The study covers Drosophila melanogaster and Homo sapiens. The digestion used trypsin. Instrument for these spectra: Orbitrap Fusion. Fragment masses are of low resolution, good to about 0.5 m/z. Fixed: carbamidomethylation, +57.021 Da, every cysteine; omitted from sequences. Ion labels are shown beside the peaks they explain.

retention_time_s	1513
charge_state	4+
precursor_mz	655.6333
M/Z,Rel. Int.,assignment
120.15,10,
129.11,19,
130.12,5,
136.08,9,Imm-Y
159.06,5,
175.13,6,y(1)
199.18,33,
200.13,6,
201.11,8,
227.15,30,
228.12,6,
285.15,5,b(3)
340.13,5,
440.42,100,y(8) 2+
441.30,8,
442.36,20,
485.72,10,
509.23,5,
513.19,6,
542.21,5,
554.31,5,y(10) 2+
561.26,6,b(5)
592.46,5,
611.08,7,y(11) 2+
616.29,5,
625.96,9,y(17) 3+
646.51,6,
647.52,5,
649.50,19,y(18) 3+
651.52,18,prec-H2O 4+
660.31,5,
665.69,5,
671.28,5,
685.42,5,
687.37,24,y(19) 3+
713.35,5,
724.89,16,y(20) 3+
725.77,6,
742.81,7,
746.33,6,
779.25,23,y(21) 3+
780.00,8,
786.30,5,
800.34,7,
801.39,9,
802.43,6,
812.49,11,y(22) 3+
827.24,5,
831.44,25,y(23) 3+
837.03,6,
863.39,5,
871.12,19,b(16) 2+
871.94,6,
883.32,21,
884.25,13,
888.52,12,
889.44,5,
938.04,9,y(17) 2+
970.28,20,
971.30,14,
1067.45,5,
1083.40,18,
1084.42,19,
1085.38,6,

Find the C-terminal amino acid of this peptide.
Arginine (R).

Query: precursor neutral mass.
With 1.00728 as the proton mass, (m/z − 1.00728) × 4 = 2618.504 Da.

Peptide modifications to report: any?
No, none to report.

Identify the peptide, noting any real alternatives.
KGVYILAATNRPDIIDPAILRPGR (98%)

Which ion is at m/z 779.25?
Ion y(21) 3+ is the peak at m/z 779.25: the last 21 residues (YILAATNRPDIIDPAILRPGR), charge 3+.

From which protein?
Smallminded, isoform A (smid, Q9VS62, Drosophila melanogaster), residues 799 to 822.

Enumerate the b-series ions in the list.
b3, b5 and b16.